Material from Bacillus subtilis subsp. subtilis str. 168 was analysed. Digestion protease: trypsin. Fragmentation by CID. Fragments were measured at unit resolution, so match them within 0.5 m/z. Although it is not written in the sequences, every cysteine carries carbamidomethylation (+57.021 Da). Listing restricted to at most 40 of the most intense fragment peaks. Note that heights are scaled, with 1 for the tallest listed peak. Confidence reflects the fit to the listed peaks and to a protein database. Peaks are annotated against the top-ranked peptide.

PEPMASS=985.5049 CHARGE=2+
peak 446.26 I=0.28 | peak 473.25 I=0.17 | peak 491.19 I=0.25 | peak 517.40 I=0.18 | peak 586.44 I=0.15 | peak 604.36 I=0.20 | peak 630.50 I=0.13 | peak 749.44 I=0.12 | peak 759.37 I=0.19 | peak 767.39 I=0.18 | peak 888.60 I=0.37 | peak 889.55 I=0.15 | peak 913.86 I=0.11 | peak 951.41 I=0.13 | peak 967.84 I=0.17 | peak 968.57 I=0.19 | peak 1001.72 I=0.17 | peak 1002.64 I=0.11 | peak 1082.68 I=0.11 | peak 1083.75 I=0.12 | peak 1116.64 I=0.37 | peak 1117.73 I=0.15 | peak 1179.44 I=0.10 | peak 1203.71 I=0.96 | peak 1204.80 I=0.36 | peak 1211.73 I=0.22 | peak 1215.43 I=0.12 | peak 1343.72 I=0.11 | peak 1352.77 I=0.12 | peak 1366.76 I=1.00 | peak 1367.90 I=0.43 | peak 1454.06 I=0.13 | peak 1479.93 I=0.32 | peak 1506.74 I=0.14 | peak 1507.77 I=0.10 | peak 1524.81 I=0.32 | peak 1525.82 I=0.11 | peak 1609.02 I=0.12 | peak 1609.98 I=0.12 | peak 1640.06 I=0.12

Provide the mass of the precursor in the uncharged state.
M = (m/z − 1.00728) × 2 = 1968.995 Da.

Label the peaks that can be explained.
[(446.26, "y4"), (517.40, "y5 +A"), (630.50, "y6 +L"), (759.37, "y7 +E"), (888.60, "y8 +E"), (1001.72, "y9 +L"), (1116.64, "y10 +D"), (1203.71, "y11 +S"), (1366.76, "y12 +Y"), (1479.93, "y13 +I"), (1609.02, "y14 +E"), (491.19, "b4"), (604.36, "b5 +I"), (767.39, "b6 +Y"), (1082.68, "b9 +SDL"), (1211.73, "b10 +E"), (1524.81, "b13 +ELA"), (1640.06, "b14 +D"), (473.25, "b4-H2O"), (586.44, "b5-H2O"), (749.44, "b6-H2O"), (951.41, "b8-H2O"), (1506.74, "b13-H2O"), (889.55, "y8 isotope"), (1002.64, "y9 isotope"), (1117.73, "y10 isotope"), (1204.80, "y11 isotope"), (1367.90, "y12 isotope"), (1507.77, "b13-H2O isotope"), (1525.82, "b13 isotope"), (1609.98, "y14 isotope")]

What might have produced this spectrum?
* TFIEIYSDLEELADIAK (99%)

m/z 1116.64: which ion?
The ion y10 accounts for m/z 1116.64: the last 10 residues (DLEELADIAK), charge 1+.

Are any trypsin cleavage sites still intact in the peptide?
It has none.

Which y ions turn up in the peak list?
y4, y5, y6, y7, y8, y9, y10, y11, y12, y13 and y14.

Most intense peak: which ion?
Identity of m/z 1366.76: y12 - the last 12 residues (YSDLEELADIAK), charge 1+.